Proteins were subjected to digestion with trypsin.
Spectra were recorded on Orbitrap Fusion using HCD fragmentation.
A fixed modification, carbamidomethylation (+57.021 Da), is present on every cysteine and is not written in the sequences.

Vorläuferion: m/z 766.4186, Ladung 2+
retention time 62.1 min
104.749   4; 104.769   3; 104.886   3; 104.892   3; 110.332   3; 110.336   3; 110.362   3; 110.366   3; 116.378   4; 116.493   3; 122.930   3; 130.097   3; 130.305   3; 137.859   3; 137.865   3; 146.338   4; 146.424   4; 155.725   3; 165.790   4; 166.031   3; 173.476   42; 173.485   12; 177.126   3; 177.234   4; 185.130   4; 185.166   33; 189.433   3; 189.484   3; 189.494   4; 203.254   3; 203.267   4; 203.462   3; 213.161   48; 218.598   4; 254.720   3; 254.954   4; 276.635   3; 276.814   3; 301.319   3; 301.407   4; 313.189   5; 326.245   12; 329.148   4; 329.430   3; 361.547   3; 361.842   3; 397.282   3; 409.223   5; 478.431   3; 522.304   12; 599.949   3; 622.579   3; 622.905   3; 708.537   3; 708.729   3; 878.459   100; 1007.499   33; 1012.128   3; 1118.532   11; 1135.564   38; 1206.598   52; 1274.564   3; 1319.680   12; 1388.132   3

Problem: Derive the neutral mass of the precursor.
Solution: The expression (m/z − 1.00728) × 2 evaluates to 1530.823 Da.

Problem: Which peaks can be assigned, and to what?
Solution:
- y3, 409.223
- y4, 522.304
- y7, 878.459
- y8, 1007.499
- y9, 1135.564
- y10, 1206.598
- y11, 1319.680
- b2, 213.161
- b3, 326.245
- b4, 397.282
- y9-NH3, 1118.532
- a2, 185.166
- internal-IA, 185.130
- internal-IAQ, 313.189
- internal-AQE, 329.148

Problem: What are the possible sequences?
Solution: VIIAQEPCVLYAR
Chance of being right: 0.99
Also possible: none found

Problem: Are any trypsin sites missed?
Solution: The peptide contains none.

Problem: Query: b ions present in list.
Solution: b2, b3 and b4.

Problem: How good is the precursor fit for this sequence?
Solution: Referenced to the computed m/z of 766.4187, the error is -0.1 ppm.

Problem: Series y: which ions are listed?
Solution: y3, y4, y7, y8, y9, y10 and y11.